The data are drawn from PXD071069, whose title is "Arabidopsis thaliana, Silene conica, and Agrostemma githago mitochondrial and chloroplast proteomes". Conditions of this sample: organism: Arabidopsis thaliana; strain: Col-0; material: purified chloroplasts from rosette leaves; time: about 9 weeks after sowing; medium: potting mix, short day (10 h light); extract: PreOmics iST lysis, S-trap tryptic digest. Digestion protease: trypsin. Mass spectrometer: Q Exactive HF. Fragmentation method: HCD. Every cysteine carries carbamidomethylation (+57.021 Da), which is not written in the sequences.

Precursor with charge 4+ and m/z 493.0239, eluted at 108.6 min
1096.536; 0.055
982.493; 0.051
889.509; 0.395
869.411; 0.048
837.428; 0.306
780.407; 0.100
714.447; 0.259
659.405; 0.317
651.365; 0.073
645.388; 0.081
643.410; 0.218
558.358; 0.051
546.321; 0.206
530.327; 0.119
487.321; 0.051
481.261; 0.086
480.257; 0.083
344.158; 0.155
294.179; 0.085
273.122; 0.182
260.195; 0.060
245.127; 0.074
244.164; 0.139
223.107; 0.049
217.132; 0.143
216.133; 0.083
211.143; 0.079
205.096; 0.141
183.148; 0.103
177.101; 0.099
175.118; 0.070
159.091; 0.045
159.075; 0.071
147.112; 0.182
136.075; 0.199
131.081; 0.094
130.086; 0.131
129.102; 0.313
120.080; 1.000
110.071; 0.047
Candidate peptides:
#1 ASYLRYDLNTIISSKPK (confidence 0.99)
Chemical formula: C89H145N23O27
Calculated mass: 1968.0680 Da
Precursor error: -0.8 ppm
Intensity explained: 30%
Backbone bonds with an ion: 8 of 16
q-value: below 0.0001
Observed mass: 1968.066 Da
Residues whose order the peaks leave open: A1-S2, Y3-D7, T10-I11, S13-K15
Peak identities: 129.102 is y(1)-H2O; 130.086 is y(1)-NH3; 131.081 is a(2); 136.075 is immonium Y; 147.112 is y(1); 159.075 is b(2); 244.164 is y(2); 546.321 is y(5); 659.405 is y(6); 869.411 is b(7); 982.493 is b(8); 1096.536 is b(9)